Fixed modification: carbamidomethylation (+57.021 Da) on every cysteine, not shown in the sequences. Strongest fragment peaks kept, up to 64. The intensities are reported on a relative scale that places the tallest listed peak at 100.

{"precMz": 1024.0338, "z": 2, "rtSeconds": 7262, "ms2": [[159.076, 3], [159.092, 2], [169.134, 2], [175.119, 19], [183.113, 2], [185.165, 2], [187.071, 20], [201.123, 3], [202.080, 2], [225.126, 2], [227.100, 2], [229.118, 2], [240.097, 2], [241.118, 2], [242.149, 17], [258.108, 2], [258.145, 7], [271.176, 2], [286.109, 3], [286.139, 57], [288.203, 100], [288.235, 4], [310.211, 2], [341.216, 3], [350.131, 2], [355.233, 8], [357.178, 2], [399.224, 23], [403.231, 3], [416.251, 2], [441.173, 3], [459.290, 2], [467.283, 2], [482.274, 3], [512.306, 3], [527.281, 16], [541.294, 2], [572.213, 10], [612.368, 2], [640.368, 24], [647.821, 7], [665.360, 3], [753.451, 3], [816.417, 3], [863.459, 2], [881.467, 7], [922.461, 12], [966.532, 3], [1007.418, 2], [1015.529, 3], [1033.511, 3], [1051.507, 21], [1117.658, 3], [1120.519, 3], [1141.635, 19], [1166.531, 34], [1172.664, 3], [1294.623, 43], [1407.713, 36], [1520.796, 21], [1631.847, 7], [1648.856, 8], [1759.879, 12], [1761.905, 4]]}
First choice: DAVLQLIKDEGAEYVDIR (very strong, 99%)
Modifications: none | Calculated mass: 2046.0633 Da | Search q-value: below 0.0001 | Protein: Glutamine synthetase (glnA, Q5LR37) | Protein positions: 4-21 | Protein's organism: Ruegeria pomeroyi | Measured neutral mass: 2046.053 Da
Matched peaks:
175.119 y1
288.203 y2
403.231 y3
665.360 y5
922.461 y8
1051.507 y9
1166.531 y10
1294.623 y11
647.821 y11(2+)
1407.713 y12
1520.796 y13
1648.856 y14
881.467 y15(2+)
966.532 y17(2+)
187.071 b2
286.139 b3
399.224 b4
527.281 b5
640.368 b6
753.451 b7
1759.879 b16
271.176 y2-NH3
1631.847 y14-NH3
816.417 y14-NH3(2+)
159.076 a2
258.145 a3
612.368 a6
1015.529 prec-NH3(2+)
201.123 int. DI-CO
229.118 int. DI
240.097 int. EGA-H2O
242.149 int. LQ
258.108 int. EGA
341.216 int. VLQ
355.233 int. LQL

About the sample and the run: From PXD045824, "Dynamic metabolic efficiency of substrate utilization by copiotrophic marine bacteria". Species listed for the study: Alteromonas macleodii and Ruegeria pomeroyi DSS-3. Sample conditions: strain: DSS-3; material: cells; medium: acetate. The protein sample was treated with trypsin for digestion. Spectra from Orbitrap Fusion.